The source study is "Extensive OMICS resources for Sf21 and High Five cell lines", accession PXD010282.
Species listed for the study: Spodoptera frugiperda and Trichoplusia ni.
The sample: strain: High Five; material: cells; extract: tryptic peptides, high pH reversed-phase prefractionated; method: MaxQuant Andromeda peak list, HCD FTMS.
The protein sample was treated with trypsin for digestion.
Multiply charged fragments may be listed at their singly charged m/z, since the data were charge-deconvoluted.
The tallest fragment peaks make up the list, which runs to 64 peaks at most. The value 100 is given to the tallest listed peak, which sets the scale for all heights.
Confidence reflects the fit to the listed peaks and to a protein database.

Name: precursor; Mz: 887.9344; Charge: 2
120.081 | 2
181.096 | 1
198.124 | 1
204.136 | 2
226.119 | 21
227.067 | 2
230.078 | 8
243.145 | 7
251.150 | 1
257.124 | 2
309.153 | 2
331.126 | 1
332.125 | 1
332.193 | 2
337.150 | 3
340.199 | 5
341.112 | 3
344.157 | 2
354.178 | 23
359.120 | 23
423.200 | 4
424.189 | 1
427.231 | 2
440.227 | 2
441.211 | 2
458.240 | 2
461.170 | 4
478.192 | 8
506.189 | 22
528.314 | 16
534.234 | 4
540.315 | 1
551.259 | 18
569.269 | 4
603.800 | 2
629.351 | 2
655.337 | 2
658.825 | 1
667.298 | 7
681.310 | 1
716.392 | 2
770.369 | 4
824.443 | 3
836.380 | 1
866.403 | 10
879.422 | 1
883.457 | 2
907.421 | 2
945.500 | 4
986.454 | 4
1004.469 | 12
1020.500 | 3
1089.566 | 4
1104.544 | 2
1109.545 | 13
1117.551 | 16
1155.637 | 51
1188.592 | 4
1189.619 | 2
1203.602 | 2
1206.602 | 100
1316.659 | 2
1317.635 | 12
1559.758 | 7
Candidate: GGTPQQPPELDDLSHLA, probability 99%
Modified residues: none | Molecular formula: C76H119N21O28 | Calculated monoisotopic mass: 1773.8533 Da | Precursor error: +0.5 ppm | Explained intensity: 45% | From protein: Transcription initiation factor TFIID subunit 6 (LOC113492730, A0A7E5VCY3) | Position in protein: 609-625 | Organism: Trichoplusia ni | Measured neutral mass: 1773.854 Da | Order not shown by the fragments: G1-T3, P4-Q5, P8-E9, H15-A17
Ions assigned: 340.199 [y3] | 354.178 [int PQQ] | 423.200 [b5-H2O] | 424.189 [b5-NH3] | 427.231 [y4] | 441.211 [b5] | 540.315 [y5] | 551.259 [b6-H2O] | 569.269 [b6] | 603.800 [y11++] | 655.337 [y6] | 658.825 [y12-H2O++] | 667.298 [int PPELDD] | 770.369 [y7] | 879.422 [precursor-NH3++] | 883.457 [y8] | 1109.545 [y10] | 1188.592 [y11-H2O] | 1206.602 [y11] | 1316.659 [y12-H2O] | 1317.635 [y12-NH3] | 1559.758 [y14]